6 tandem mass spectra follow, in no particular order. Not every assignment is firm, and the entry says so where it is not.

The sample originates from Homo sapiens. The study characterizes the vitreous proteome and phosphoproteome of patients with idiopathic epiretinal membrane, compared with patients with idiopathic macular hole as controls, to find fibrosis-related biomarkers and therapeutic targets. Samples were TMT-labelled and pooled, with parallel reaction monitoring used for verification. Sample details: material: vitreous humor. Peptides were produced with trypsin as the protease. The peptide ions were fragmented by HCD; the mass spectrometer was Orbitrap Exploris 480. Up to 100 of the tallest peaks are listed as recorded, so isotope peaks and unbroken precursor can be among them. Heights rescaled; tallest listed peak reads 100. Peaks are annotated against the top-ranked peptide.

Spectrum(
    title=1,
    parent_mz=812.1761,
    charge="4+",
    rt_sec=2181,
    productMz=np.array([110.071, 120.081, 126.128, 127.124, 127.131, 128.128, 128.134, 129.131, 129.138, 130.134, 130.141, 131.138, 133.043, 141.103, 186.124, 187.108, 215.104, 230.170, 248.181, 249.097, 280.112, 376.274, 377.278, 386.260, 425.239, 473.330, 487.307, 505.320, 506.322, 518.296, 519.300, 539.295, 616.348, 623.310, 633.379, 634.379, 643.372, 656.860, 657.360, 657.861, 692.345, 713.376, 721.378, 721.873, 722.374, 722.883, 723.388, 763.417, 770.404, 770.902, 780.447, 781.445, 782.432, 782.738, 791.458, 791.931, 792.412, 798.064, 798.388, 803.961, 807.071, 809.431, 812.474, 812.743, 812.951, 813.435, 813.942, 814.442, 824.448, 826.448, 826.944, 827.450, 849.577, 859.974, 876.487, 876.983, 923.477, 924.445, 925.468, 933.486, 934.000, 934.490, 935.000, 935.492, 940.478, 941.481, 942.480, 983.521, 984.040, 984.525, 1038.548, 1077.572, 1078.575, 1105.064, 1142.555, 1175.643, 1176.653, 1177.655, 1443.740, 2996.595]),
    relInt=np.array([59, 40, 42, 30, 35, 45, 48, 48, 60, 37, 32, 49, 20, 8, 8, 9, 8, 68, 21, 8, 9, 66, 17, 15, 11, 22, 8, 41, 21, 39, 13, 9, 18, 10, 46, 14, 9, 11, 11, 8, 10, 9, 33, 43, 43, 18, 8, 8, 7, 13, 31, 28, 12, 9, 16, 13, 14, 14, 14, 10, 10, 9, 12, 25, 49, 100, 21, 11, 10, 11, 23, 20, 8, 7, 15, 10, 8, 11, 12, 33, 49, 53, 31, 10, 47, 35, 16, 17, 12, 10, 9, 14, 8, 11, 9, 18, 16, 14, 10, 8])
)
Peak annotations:
y1 +K(+229.16) 376.274
y2 +E 505.320
y3 +Q 633.379
y4 +F 780.447
y5 +C(+57.02) 940.478
b2 +C(+57.02)K(+229.16) 518.296
b8 1175.643
b9^2 +H 656.860
b10^2 +E 721.378
b12^2 +PL 826.448
b14^2 +VD 933.486
y2-18 487.307
y3-17 616.348
y4-17 763.417
b16-17^2 1038.548
a1 133.043
int(PLVD) 425.239
Imm-H 110.071
Imm-F 120.081
whole tag 230.170
reporter ion 126.128
reporter ion 127.124
reporter ion 127.131
reporter ion 128.128
reporter ion 128.134
reporter ion 129.131
reporter ion 129.138
reporter ion 130.134
reporter ion 130.141
reporter ion 131.138
y1 M+1 377.278
y2 M+1 506.322
b2 M+1 519.300
y3 M+1 634.379
b9^2 M+1 657.360
b9^2 M+2 657.861
b10^2 M+1 721.873
b10^2 M+2 722.374
y4 M+1 781.445
y5 M+1 941.481
y5 M+2 942.480
b8 M+1 1176.653
b8 M+2 1177.655
Call: C(+57.02)K(+229.16)PVNTFVHEPLVDVQNVC(+57.02)FQEK(+229.16)
P(correct): 0.99
Competing matches: n/a
Order taken from the database: C1-K2, P3-V8, P11-L12, V13-D14, V15-V18

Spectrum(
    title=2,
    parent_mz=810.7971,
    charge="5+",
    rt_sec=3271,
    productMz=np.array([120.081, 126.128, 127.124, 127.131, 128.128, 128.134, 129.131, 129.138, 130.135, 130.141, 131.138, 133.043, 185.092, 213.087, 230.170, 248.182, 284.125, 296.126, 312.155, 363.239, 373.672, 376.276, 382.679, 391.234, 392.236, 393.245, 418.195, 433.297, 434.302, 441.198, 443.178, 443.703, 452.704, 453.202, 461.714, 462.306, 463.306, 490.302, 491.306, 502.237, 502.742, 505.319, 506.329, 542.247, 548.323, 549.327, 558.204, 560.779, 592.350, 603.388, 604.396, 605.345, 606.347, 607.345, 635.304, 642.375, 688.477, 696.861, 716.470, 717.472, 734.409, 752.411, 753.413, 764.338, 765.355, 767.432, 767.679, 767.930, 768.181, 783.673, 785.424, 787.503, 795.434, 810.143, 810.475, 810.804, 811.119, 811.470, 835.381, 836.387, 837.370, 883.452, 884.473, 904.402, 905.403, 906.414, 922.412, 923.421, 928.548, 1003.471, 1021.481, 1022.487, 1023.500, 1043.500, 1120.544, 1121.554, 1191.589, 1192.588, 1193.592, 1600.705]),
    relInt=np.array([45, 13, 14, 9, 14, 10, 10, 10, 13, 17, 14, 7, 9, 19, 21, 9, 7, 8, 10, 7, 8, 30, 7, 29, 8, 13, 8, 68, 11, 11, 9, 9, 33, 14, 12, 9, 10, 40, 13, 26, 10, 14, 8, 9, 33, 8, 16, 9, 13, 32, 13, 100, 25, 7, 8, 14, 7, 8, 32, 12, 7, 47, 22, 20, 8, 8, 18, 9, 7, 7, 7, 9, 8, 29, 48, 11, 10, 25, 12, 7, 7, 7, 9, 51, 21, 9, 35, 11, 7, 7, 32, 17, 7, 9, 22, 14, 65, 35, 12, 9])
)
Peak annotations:
y1 +K(+229.16) 376.276
y2 +G 433.297
y3 +N(+0.98) 548.323
y4 +G 605.345
y5 +F 752.411
y6 +M 883.452
b4 635.304
b5 +E 764.338
b6 +A 835.381
b7 +S 922.412
b8 +V 1021.481
b9 +V 1120.544
b10 +A 1191.589
b7-18 904.402
b8-18 1003.471
int(PS) 185.092
int(PD) 213.087
int(PDV) 312.155
int(PPPV) 391.234
int(PDVE) 441.198
int(PSEE) 443.178
int(PPPVV) 490.302
int(PDVET) 542.247
int(PSEED) 558.204
int(PPPVVL) 603.388
Imm-F 120.081
Imm-C(cam) 133.043
whole tag 230.170
reporter ion 126.128
reporter ion 127.124
reporter ion 127.131
reporter ion 128.128
reporter ion 128.134
reporter ion 129.131
reporter ion 129.138
reporter ion 130.135
reporter ion 130.141
reporter ion 131.138
int(PPPV) M+1 392.236
y2 M+1 434.302
int(PPPVV) M+1 491.306
y3 M+1 549.327
int(PPPVVL) M+1 604.396
y4 M+1 606.347
y4 M+2 607.345
y5 M+1 753.413
b6 M+1 836.387
b7-18 M+1 905.403
b7-18 M+2 906.414
b7 M+1 923.421
b8 M+1 1022.487
b9 M+1 1121.554
b10 M+1 1192.588
b10 M+2 1193.592
Call: (+229.16)-C(+57.02)SGTEASVVAPPPVVLLPDVETPSEEDC(+57.02)MFGN(+0.98)GK(+229.16) as its M+2 isotope
P(correct): 0.90
Competing matches: n/a
Order taken from the database: C1-T4, P11-C28

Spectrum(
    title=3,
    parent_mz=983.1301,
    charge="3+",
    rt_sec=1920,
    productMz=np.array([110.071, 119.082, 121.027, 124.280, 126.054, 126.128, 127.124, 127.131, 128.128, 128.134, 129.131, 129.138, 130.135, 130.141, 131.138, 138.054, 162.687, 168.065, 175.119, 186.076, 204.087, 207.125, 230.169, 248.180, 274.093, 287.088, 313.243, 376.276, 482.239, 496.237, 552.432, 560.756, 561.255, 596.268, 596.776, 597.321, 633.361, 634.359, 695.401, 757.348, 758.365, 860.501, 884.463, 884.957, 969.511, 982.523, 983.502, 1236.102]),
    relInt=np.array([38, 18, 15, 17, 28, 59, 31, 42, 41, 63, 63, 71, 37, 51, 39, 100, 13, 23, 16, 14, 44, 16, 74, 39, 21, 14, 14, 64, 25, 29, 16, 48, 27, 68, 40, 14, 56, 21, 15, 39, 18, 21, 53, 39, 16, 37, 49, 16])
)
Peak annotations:
y1 +K(+229.16) 376.276
y3 +PC(+57.02) 633.361
b3 +(+229.16)-YGF 597.321
b4 +C(+57.02) 757.348
b6^2 +PH 496.237
b7^2 +E 560.756
b8^2 +A 596.268
Imm-H 110.071
whole tag 230.169
reporter ion 126.128
reporter ion 127.124
reporter ion 127.131
reporter ion 128.128
reporter ion 128.134
reporter ion 129.131
reporter ion 129.138
reporter ion 130.135
reporter ion 130.141
reporter ion 131.138
b7^2 M+1 561.255
y3 M+1 634.359
Call: (+229.16)-YGFC(+57.02)PHEALFTM(+15.99)GGNAEGQPC(+57.02)K(+229.16) as its M+2 isotope
P(correct): 0.70
Competing matches: (+229.16)-YGFC(+57.02)PHEALFTM(+15.99)GGN(+0.98)AEGQPC(+57.02)K(+229.16) as its M+1 isotope, probability 0.15; none of these, probability 0.15

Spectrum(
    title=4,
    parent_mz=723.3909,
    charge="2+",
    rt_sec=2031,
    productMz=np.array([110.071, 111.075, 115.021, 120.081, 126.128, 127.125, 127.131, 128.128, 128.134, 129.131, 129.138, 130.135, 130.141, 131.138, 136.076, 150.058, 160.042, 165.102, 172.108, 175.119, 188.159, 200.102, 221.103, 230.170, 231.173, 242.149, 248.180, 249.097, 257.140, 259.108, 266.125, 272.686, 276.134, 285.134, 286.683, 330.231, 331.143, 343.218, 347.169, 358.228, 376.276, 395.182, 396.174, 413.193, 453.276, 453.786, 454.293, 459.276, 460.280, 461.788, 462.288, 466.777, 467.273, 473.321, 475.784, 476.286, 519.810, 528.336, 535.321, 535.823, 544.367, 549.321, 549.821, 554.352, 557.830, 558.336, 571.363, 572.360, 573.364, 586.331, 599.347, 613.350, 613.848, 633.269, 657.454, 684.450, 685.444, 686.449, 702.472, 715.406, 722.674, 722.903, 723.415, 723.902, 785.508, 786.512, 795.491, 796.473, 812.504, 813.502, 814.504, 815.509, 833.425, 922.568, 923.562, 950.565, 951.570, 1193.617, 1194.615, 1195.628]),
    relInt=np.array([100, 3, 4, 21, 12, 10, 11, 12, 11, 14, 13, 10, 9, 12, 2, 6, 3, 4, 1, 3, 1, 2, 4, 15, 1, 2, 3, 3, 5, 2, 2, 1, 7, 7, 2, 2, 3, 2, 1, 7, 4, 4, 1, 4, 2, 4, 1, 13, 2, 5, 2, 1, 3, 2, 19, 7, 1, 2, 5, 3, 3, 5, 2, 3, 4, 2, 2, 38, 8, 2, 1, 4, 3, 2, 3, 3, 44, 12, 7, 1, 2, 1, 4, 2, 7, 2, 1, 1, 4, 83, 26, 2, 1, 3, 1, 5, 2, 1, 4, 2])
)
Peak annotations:
y1 +M 150.058
b1 +(+229.16)-Q 358.228
b2 +T 459.276
b3 +L 572.360
b4 +I 685.444
b5 +Q 813.502
b6 +H 950.565
b6^2 475.784
b7^2 +F 549.321
b8^2 +Q 613.350
y3-18 331.143
b3-18 554.352
b5-18 795.491
b5-17 796.473
b6-18^2 466.777
b6-17^2 467.273
a1 330.231
a3 544.367
a4 657.454
a5 785.508
a6 922.568
int(QA-28) 172.108
int(QA) 200.102
int(IQ) 242.149
int(HF-28) 257.140
int(QH) 266.125
int(FQ) 276.134
int(HF) 285.134
int(FQA) 347.169
int(QHF) 413.193
Imm-H 110.071
Imm-F 120.081
whole tag 230.170
reporter ion 126.128
reporter ion 127.125
reporter ion 127.131
reporter ion 128.128
reporter ion 128.134
reporter ion 129.131
reporter ion 129.138
reporter ion 130.135
reporter ion 130.141
reporter ion 131.138
Imm-H M+1 111.075
whole tag M+1 231.173
b2 M+1 460.280
b6^2 M+1 476.286
b7^2 M+1 549.821
b3 M+1 573.364
b8^2 M+1 613.848
b4 M+1 686.449
a5 M+1 786.512
b5 M+1 814.504
b5 M+2 815.509
b6 M+1 951.570
Call: (+229.16)-QTLIQHFQAM
P(correct): 0.99
Competing matches: n/a
Order taken from the database: none

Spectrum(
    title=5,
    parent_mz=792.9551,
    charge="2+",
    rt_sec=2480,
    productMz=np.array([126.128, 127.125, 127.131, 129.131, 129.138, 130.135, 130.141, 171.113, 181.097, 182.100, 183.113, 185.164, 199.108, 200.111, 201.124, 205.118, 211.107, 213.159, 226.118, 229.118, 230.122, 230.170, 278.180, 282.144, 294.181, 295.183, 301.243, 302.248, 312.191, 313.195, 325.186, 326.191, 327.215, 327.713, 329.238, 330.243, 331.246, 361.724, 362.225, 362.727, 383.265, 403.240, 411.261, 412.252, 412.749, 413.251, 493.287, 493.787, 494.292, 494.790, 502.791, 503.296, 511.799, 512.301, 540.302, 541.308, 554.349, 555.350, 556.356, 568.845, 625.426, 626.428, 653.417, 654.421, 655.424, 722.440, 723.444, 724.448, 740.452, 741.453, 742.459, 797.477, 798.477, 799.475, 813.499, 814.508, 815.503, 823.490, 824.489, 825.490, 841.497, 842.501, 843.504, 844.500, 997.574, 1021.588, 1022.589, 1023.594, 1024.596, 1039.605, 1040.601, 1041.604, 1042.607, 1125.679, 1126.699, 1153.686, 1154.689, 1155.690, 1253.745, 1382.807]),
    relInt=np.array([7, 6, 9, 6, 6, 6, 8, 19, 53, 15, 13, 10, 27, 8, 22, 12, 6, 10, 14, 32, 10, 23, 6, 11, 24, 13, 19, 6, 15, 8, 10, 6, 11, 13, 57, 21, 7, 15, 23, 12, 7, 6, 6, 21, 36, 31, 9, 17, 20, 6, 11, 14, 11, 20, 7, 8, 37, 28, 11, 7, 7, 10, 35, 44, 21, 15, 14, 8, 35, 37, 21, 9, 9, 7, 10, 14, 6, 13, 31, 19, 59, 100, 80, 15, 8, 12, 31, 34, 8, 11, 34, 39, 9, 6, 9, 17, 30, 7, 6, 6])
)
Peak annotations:
y2 +VS 205.118
b1 +(+229.16)-V 329.238
b3 +PQ 554.349
b4 +V 653.417
b5 +S 740.452
b6 +T 841.497
b8 +PT 1039.605
b5-18 722.440
b6-18 823.490
b8-18 1021.588
a1 301.243
a4 625.426
a6 813.499
int(PTL-18) 294.181
int(PTL) 312.191
int(PQV) 325.186
int(PTLV) 411.261
int(PTLVE) 540.302
whole tag 230.170
reporter ion 126.128
reporter ion 127.125
reporter ion 127.131
reporter ion 129.131
reporter ion 129.138
reporter ion 130.135
reporter ion 130.141
a1 M+1 302.248
b1 M+1 330.243
b1 M+2 331.246
b3 M+1 555.350
b3 M+2 556.356
b5-18 M+1 723.444
b5-18 M+2 724.448
Call: (+229.16)-VPQVSTPTLVEVS
P(correct): 0.99
Competing matches: n/a
Order taken from the database: P2-Q3, P7-T8, L9-E11, V12-S13

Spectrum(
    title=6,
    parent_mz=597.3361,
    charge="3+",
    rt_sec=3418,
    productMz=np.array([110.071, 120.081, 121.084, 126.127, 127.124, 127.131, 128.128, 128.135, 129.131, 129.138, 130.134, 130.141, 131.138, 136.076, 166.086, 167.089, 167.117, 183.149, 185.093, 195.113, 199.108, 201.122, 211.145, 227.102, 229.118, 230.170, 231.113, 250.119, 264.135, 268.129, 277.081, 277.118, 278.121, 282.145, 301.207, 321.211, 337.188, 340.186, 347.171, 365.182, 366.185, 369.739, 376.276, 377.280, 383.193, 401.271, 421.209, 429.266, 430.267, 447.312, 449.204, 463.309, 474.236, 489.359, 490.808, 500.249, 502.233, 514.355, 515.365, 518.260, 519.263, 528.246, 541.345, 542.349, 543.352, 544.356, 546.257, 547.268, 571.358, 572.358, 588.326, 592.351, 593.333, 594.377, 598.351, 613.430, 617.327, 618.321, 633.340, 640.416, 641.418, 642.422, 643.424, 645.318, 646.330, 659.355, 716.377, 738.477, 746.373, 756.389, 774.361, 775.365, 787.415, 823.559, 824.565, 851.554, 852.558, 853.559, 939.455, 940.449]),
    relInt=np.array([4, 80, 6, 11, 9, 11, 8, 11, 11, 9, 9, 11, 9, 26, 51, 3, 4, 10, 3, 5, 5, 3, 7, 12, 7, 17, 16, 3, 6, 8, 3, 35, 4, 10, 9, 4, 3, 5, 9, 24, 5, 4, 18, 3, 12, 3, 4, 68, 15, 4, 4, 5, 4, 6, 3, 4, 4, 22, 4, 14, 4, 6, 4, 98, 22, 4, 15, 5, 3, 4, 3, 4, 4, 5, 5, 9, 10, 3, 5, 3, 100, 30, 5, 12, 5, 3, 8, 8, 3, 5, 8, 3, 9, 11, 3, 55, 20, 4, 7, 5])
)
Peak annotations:
y1 +F 166.086
b1 +(+229.16)-A 301.207
b2 +Q 429.266
b3 +L 542.349
b4 +V 641.418
b5 +P 738.477
b6 +L 851.554
y2-18 277.118
a2 401.271
a3 514.355
a6 823.559
int(PP-28) 167.117
int(PL-28) 183.149
int(PS) 185.093
int(PP) 195.113
int(VE-28) 201.122
int(PL) 211.145
int(VE) 229.118
int(PPS-18) 264.135
int(PPS) 282.145
int(PPST) 383.193
int(PSTY) 449.204
int(PPSTY) 546.257
int(PLPPST) 593.333
Imm-F 120.081
Imm-Y 136.076
whole tag 230.170
reporter ion 126.127
reporter ion 127.124
reporter ion 127.131
reporter ion 128.128
reporter ion 128.135
reporter ion 129.131
reporter ion 129.138
reporter ion 130.134
reporter ion 130.141
reporter ion 131.138
Imm-F M+1 121.084
y1 M+1 167.089
y2-18 M+1 278.121
b2 M+1 430.267
b3 M+1 543.352
b3 M+2 544.356
b4 M+1 642.422
b4 M+2 643.424
a6 M+1 824.565
b6 M+1 852.558
b6 M+2 853.559
Call: (+229.16)-AQLVPLPPSTYVEF
P(correct): 0.99
Competing matches: n/a
Order taken from the database: P7-E13